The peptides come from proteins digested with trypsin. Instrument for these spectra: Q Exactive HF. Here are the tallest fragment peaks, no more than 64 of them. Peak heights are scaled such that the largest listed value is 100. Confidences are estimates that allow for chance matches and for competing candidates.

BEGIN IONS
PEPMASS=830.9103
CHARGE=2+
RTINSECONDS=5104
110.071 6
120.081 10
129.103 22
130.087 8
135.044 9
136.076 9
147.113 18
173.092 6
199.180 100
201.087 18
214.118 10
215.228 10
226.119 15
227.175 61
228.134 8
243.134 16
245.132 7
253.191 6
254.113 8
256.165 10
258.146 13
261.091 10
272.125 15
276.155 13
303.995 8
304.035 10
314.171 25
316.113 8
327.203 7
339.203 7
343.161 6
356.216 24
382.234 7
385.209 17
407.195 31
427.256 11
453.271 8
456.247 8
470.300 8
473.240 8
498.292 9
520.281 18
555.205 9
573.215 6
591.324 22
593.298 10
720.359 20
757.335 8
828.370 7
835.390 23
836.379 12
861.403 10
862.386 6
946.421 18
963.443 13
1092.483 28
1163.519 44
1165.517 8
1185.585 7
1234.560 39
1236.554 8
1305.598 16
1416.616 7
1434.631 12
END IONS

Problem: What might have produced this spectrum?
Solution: LLEAAAEQDEALMEK, probability 99%

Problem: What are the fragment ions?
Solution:
129.103 y1-H2O
130.087 y1-NH3
147.113 y1
173.092 internal-EA-CO
199.180 a2
201.087 internal-EA
214.118 internal-AAA
227.175 b2
243.134 internal-LE
245.132 internal-LM
254.113 internal-EAA-H2O
258.146 y2-H2O
261.091 internal-ME
272.125 internal-EAA
276.155 y2
314.171 internal-LEA
316.113 internal-DEA
343.161 internal-EAAA
356.216 b3
385.209 internal-LEAA
407.195 y3
427.256 b4
470.300 a5
498.292 b5
520.281 y4
591.324 y5
720.359 y6
835.390 y7
946.421 y8-NH3
963.443 y8
1092.483 y9
1163.519 y10
1234.560 y11
1305.598 y12
1416.616 y13-H2O
1434.631 y13

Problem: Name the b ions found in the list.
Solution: b2, b3, b4 and b5.

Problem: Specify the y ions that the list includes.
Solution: y1, y2, y3, y4, y5, y6, y7, y8, y9, y10, y11, y12 and y13.

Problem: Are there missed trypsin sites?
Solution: None were missed.